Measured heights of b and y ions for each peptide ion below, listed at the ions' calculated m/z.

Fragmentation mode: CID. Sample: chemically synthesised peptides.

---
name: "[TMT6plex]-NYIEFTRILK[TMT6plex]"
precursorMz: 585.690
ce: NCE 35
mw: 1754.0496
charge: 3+
mass_to_charge: [188.642, 344.213, 376.276, 379.776, 430.300, 489.360, 503.834, 507.276, 568.355, 577.314, 602.444, 620.361, 624.898, 633.856, 690.398, 706.429, 749.403, 896.472, 997.519]
intensity: [23, 93, 441, 23, 46, 488, 999, 163, 93, 163, 395, 279, 163, 93, 186, 256, 767, 163, 46]
ion: ["y1²⁺", "b1", "y1", "y4²⁺", "y5²⁺", "y2", "y6²⁺", "b2", "y7²⁺", "b7²⁺", "y3", "b3", "y8²⁺", "b8²⁺", "b9²⁺", "y9²⁺", "b4", "b5", "b6"]

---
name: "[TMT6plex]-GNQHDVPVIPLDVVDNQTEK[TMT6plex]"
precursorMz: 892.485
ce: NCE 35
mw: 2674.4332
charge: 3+
mass_to_charge: [333.680, 376.276, 391.193, 401.235, 424.737, 440.727, 489.254, 505.318, 529.293, 531.785, 538.788, 581.319, 595.330, 606.366, 638.833, 643.856, 666.352, 695.375, 700.398, 734.425, 743.901, 757.912, 781.379, 800.443, 807.446, 848.468, 849.977, 856.980, 880.447, 898.504, 914.494, 948.038, 963.494, 971.515, 1035.545, 1062.563, 1074.081, 1076.569, 1086.068, 1150.590, 1161.631, 1189.653, 1195.132, 1276.658, 1389.742, 1486.795, 1599.879, 1613.885, 1712.953, 1796.000]
intensity: [20, 300, 380, 30, 90, 519, 240, 250, 70, 10, 679, 230, 979, 420, 100, 60, 50, 10, 110, 250, 999, 509, 290, 190, 899, 440, 100, 440, 969, 10, 420, 140, 470, 140, 629, 440, 60, 190, 160, 310, 150, 749, 40, 140, 20, 609, 30, 30, 10, 30]
ion: ["b4²⁺", "y1", "b5²⁺", "b2", "y5²⁺", "b6²⁺", "b7²⁺", "y2", "b3", "y7²⁺", "b8²⁺", "y8²⁺", "b9²⁺", "y3", "y9²⁺", "b10²⁺", "b4", "y10²⁺", "b11²⁺", "y4", "y11²⁺", "b12²⁺", "b5", "y12²⁺", "b13²⁺", "y5", "y13²⁺", "b14²⁺", "b6", "y14²⁺", "b15²⁺", "y15²⁺", "y6", "b16²⁺", "b17²⁺", "y7", "y17²⁺", "b8", "b18²⁺", "b19²⁺", "y8", "b9", "y19²⁺", "y9", "y10", "y11", "y12", "b13", "b14", "y14"]

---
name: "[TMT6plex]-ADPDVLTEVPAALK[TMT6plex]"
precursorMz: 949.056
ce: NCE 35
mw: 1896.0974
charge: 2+
mass_to_charge: [301.207, 376.276, 416.234, 489.360, 560.397, 628.314, 631.434, 635.403, 692.916, 727.382, 728.487, 741.442, 827.555, 840.466, 941.514, 956.598, 1057.646, 1070.557, 1169.625, 1170.729, 1266.678, 1269.798, 1337.715, 1384.825, 1408.752, 1481.878, 1521.836, 1596.905]
intensity: [50, 180, 739, 110, 110, 440, 80, 20, 10, 170, 819, 10, 250, 150, 20, 30, 190, 280, 500, 300, 60, 390, 50, 20, 100, 999, 120, 60]
ion: ["b1", "y1", "b2", "y2", "y3", "b4", "y4", "y10²⁺", "y11²⁺", "b5", "y5", "y12²⁺", "y6", "b6", "b7", "y7", "y8", "b8", "b9", "y9", "b10", "y10", "b11", "y11", "b12", "y12", "b13", "y13"]

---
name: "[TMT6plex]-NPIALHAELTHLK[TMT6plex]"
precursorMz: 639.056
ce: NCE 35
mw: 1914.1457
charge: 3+
mass_to_charge: [313.713, 344.213, 376.276, 420.779, 438.269, 441.266, 473.787, 485.300, 489.360, 520.819, 538.309, 554.350, 589.348, 594.851, 625.387, 626.419, 645.374, 681.409, 713.904, 727.466, 737.951, 738.471, 770.446, 786.477, 840.550, 875.530, 946.567, 969.593]
intensity: [62, 125, 937, 62, 375, 62, 687, 62, 624, 125, 999, 187, 500, 749, 250, 562, 125, 125, 250, 437, 62, 312, 687, 437, 125, 125, 62, 62]
ion: ["y3²⁺", "b1", "y1", "y5²⁺", "b6²⁺", "b2", "b7²⁺", "y6²⁺", "y2", "y7²⁺", "b8²⁺", "b3", "y8²⁺", "b9²⁺", "b4", "y3", "b10²⁺", "y10²⁺", "b11²⁺", "y4", "y11²⁺", "b5", "b12²⁺", "y12²⁺", "y5", "b6", "b7", "y6"]

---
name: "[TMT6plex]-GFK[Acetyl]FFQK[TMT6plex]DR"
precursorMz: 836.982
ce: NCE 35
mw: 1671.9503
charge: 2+
mass_to_charge: [287.192, 376.221, 434.260, 604.366, 620.356, 647.404, 692.413, 693.890, 749.927, 751.434, 775.462, 898.502, 922.531, 1026.561, 1069.599, 1239.705, 1383.819, 1386.773, 1498.846]
intensity: [30, 40, 40, 110, 20, 40, 40, 50, 999, 180, 60, 50, 100, 50, 100, 50, 20, 30, 410]
ion: ["b1", "b4²⁺", "b2", "b3", "y7²⁺", "y3", "b7²⁺", "y8²⁺", "b8²⁺", "b4", "y4", "b5", "y5", "b6", "y6", "y7", "b7", "y8", "b8"]

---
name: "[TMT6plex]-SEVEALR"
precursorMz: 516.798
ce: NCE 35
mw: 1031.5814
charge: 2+
mass_to_charge: [175.119, 288.203, 317.202, 359.240, 446.245, 488.283, 545.313, 587.351, 674.356, 716.394, 745.393, 858.477]
intensity: [270, 40, 40, 779, 300, 120, 170, 280, 999, 80, 799, 509]
ion: ["y1", "y2", "b1", "y3", "b2", "y4", "b3", "y5", "b4", "y6", "b5", "b6"]

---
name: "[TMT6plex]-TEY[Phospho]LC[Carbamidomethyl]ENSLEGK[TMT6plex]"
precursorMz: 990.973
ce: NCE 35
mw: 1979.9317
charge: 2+
mass_to_charge: [331.218, 376.276, 433.297, 460.260, 562.340, 639.832, 675.424, 703.290, 761.347, 762.456, 816.374, 876.499, 976.405, 1005.541, 1105.447, 1165.572, 1219.490, 1278.656, 1306.522, 1419.606, 1521.686, 1548.649, 1605.671, 1650.728]
intensity: [100, 280, 999, 270, 400, 10, 250, 200, 50, 400, 220, 659, 170, 300, 370, 440, 290, 310, 60, 50, 260, 569, 140, 30]
ion: ["b1", "y1", "y2", "b2", "y3", "y9²⁺", "y4", "b3", "y10²⁺", "y5", "b4", "y6", "b5", "y7", "b6", "y8", "b7", "y9", "b8", "b9", "y10", "b10", "b11", "y11"]

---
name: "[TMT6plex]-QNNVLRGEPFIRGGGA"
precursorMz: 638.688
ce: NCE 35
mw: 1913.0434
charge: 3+
mass_to_charge: [261.119, 358.229, 387.716, 417.220, 472.272, 477.788, 480.749, 506.298, 530.305, 558.799, 570.820, 586.315, 615.341, 619.346, 664.875, 677.373, 685.383, 692.880, 721.897, 749.422, 774.426, 778.918, 798.467, 827.473, 855.984, 884.494, 903.468, 954.568, 960.490, 1140.632]
intensity: [10, 50, 40, 30, 60, 150, 40, 40, 70, 70, 999, 180, 819, 130, 50, 50, 190, 370, 40, 200, 699, 190, 210, 10, 20, 10, 40, 10, 170, 20]
ion: ["y4", "b1", "y8²⁺", "y5", "b2", "b6²⁺", "y10²⁺", "b7²⁺", "y6", "y11²⁺", "b8²⁺", "b3", "y12²⁺", "b9²⁺", "y13²⁺", "y7", "b4", "b10²⁺", "y14²⁺", "b11²⁺", "y8", "y15²⁺", "b5", "b12²⁺", "b13²⁺", "b14²⁺", "y9", "b6", "y10", "b8"]